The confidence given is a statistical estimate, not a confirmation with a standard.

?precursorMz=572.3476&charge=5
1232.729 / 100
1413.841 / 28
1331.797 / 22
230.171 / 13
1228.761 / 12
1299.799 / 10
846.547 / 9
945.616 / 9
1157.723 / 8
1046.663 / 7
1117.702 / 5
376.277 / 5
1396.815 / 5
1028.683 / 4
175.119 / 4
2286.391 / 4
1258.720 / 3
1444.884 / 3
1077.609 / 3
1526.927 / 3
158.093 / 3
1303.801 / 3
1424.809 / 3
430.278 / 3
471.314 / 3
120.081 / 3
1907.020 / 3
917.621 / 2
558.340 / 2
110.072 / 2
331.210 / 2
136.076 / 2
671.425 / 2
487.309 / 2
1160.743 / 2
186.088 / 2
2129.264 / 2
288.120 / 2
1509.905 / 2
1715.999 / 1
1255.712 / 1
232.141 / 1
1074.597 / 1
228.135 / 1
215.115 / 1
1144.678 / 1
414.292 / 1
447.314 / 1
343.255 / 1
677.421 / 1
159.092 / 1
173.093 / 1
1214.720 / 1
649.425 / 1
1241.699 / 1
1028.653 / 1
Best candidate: [TMT6plex]-SATK[TMT6plex]VTADVINAAEK[TMT6plex]LQVVGR
Assignment confidence: very strong, 99%
Molecular formula: C117[13C]12H224N31[15N]3O37 | Calculated monoisotopic mass: 2856.7005 Da | Mass error: +0.4 ppm | From protein: D-3-phosphoglycerate dehydrogenase (PHGDH, O43175) | Residues: 55-75 | Taxon: Homo sapiens
Explained peaks:
y1-NH3 158.09
int AT 173.09
y1 175.12
int NA 186.09
y2-NH3 215.12
int IN 228.14
tag ion 230.17
y2 232.14
int TAD 288.12
y3 331.21
y4 430.28
int EK[TMT6plex] 487.31
y5 558.34
y6 671.43
b4 846.55
a5 917.62
b5 945.62
b6-H2O 1028.65
y7 1028.68
b6 1046.66
b7 1117.70
y8 1157.72
b17++ 1214.72
y9 1228.76
b8 1232.73
y10 1299.80
a9 1303.80
b9 1331.80
y11-NH3 1396.82
y11 1413.84
b10 1444.88
y12-NH3 1509.91
y12 1526.93

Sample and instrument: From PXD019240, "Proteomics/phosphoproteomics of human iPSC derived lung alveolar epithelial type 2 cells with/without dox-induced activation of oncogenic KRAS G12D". This one is from Homo sapiens. Sample conditions: strain: iPSC line with NKX2-1 GFP and SFTPC tdTomato reporters; material: iPSC-derived alveolar epithelial type 2 cells; genotype: doxycycline-inducible KRAS G12D in AAVS1; extract: whole proteome; tmt mix: doxycycline vs vehicle. Proteolysis was carried out with trypsin. The peptides were measured on Q Exactive HF-X. The software merged each recognised isotope cluster into one peak at charge 1.